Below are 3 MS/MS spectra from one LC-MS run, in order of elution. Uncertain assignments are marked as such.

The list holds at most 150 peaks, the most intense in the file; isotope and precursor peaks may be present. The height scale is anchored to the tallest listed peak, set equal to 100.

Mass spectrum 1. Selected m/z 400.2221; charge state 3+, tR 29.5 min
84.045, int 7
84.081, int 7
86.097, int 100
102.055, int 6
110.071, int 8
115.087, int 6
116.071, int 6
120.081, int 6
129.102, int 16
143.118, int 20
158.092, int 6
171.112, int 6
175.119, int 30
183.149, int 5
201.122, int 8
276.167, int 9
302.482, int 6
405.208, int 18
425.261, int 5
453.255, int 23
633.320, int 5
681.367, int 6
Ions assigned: none
Best hit: unidentified

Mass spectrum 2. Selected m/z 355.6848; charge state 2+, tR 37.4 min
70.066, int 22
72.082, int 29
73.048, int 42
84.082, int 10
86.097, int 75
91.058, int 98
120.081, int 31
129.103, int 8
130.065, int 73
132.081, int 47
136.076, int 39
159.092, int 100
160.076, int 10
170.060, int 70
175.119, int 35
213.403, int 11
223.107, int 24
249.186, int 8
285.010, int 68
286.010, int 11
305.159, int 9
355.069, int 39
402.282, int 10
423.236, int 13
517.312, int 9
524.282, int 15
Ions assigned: none
Best hit: none found

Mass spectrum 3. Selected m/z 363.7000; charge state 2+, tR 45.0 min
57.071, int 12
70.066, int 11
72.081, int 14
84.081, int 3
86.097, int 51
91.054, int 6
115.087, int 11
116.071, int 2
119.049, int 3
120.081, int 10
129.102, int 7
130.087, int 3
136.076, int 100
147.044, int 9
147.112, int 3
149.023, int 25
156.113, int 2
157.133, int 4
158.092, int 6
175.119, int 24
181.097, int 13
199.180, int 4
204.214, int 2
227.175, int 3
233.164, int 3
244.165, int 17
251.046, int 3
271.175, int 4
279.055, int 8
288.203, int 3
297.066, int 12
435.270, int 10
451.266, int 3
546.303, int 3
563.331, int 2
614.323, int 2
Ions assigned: none
Best hit: unassigned

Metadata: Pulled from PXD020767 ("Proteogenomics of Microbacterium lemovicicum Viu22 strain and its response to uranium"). The sample was sourced from Microbacterium sp. LEw-1055. Experimental condition: strain: Viu22. The proteins had been digested by trypsin. The mass spectrometer used for acquisition was Q Exactive HF.